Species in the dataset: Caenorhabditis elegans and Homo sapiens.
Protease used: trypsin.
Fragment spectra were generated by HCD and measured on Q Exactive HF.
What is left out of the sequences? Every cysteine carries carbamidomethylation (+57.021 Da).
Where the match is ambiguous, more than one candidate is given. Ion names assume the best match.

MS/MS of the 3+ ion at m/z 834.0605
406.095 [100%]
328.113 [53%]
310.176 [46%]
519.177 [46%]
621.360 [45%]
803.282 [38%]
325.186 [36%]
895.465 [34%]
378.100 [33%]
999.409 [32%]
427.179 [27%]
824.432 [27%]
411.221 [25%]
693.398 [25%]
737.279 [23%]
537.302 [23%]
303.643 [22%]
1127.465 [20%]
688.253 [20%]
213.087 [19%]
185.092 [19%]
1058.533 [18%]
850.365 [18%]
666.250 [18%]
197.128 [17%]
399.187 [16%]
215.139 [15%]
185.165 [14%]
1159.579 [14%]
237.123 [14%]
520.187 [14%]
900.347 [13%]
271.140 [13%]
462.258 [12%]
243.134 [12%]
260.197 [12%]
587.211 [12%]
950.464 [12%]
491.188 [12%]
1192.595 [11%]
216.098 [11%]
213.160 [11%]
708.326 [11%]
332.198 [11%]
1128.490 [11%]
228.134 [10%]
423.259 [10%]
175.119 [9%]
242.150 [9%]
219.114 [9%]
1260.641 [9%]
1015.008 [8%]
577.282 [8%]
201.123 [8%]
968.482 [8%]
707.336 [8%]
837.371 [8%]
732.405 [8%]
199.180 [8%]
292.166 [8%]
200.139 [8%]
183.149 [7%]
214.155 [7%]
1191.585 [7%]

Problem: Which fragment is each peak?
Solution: 310.176 (y2), 423.259 (y3), 537.302 (y4), 693.398 (y6), 824.432 (y7), 895.465 (y8), 1058.533 (y9), 1159.579 (y10), 213.087 (b2), 328.113 (b3), 427.179 (b4), 587.211 (b5), 688.253 (b6), 803.282 (b7), 900.347 (b8), 999.409 (b9), 1127.465 (b10), 292.166 (y2-18), 185.092 (a2), 399.187 (a4), 271.140 (int GVN), 325.186 (int PVQ)

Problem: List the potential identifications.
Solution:
1) DPDVCTDPVQLTTYAMGVNIYK [99%]